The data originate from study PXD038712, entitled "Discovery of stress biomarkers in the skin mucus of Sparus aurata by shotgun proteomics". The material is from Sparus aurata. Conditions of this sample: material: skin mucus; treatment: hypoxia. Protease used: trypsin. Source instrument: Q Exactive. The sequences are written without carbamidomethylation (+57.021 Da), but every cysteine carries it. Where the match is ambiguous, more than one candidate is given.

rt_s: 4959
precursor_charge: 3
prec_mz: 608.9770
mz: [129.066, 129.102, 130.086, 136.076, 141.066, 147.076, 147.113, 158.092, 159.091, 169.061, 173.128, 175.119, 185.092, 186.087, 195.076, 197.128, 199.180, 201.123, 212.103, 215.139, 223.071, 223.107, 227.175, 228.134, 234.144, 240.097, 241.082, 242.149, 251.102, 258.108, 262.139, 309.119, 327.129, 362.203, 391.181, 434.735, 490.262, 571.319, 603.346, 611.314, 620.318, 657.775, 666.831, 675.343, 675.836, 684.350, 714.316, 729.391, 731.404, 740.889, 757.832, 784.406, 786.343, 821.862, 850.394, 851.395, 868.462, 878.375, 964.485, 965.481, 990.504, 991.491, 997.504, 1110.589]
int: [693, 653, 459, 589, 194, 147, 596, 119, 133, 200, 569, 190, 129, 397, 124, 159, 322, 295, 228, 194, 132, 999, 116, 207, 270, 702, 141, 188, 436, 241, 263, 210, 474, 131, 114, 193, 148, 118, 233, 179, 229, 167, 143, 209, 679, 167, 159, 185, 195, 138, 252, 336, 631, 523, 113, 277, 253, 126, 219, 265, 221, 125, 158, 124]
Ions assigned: 129.102 -> y(1)-H2O | 130.086 -> y(1)-NH3 | 147.113 -> y(1) | 234.144 -> y(2) | 240.097 -> b(2)-H2O | 241.082 -> b(2)-NH3 | 258.108 -> b(2) | 327.129 -> b(3)-H2O | 362.203 -> y(3) | 434.735 -> y(7)²⁺ | 490.262 -> y(4) | 603.346 -> y(5) | 611.314 -> y(10)-H2O²⁺ | 620.318 -> y(10)²⁺ | 675.343 -> y(11)-H2O²⁺ | 675.836 -> y(11)-NH3²⁺ | 684.350 -> y(11)²⁺ | 731.404 -> y(6) | 740.889 -> y(12)²⁺ | 784.406 -> y(13)²⁺ | 868.462 -> y(7) | 997.504 -> y(8) | 1110.589 -> y(9)
Leading candidate: EQSLQELEHQLQQSK [0.99]
Chemical formula: C76H125N23O29; Monoisotopic mass: 1823.9014 Da; Explained intensity: 39%; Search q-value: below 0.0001; Protein match: Golgin A4 (GOLGA4, A0A671YR02); Protein positions: 894-908; Species: Sparus aurata